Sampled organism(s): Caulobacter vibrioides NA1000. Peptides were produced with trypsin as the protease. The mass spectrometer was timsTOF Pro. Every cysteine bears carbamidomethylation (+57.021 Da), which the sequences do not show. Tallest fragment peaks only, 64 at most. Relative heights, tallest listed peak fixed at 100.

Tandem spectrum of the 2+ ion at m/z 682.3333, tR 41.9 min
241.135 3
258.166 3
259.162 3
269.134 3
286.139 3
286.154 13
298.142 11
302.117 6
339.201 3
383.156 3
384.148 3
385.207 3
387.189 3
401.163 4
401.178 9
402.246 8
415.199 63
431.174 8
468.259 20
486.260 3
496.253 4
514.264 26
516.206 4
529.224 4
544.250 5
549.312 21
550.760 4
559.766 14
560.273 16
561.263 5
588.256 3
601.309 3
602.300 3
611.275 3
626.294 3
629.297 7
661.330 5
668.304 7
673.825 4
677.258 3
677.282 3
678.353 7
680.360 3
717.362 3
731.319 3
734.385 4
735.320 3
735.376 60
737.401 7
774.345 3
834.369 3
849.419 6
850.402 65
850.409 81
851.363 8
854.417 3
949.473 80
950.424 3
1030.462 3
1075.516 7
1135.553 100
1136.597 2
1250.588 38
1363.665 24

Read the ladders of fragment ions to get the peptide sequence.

In neutral form, the 2+ precursor at m/z 682.3333 has a mass of 1362.652 Da.

The y-ion series, read from the C-terminus, with a start of 19.018 (water plus a proton):
y? 402.246: +383.228 = a gap (residues unknown)
y? 549.312: +147.066 = F
y? 678.353: +129.041 = a gap consistent with E
y? 735.376: +57.023 = G
y? 850.402: +115.026 = D
y? 949.473: +99.071 = V
y? 1135.553: +186.080 = W
y? 1250.588: +115.035 = D
Remaining mass between the last y ion and MH+: 113.07 = L/I

For the b series, read from the N-terminus and start from a proton (1.007):
b? 415.199: +414.192 = a gap (residues unknown)
b? 514.264: +99.065 = V
b? 629.297: +115.033 = D
b? 1075.516: +446.219 = a gap (residues unknown)
From: last b ion; to: whole peptide (MH+ - H2O); difference: 270.13 = possibly N + R

b 1075.516 plus y 402.246 differs from the neutral mass plus two protons by 113.10 = L/I

So far the sequence reads LDWVDG[129.041]FL[270.13], with masses in place of the unread parts. Leu and Ile weigh the same, so both are written L.

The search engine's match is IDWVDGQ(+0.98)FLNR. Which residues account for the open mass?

Q(+0.98) accounts for the 129.041 gap (calc. 129.043).
NR accounts for the 270.13 gap (calc. 270.144).
Total: 1362.657 Da calculated, 1362.652 Da from the precursor.

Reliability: confident, 99%
Peak identities: 286.154 -> internal-WV, 402.246 -> y3, 415.199 -> b3, 496.253 -> b4-H2O, 514.264 -> b4, 516.206 -> internal-DWVD, 549.312 -> y4, 559.766 -> y9-NH3²⁺, 611.275 -> b5-H2O, 629.297 -> b5, 661.330 -> y5-NH3, 668.304 -> b6-H2O, 673.825 -> parent-NH3²⁺, 678.353 -> y5, 735.376 -> y6, 850.402 -> y7, 949.473 -> y8, 1075.516 -> b9, 1135.553 -> y9, 1250.588 -> y10, 1363.665 -> parent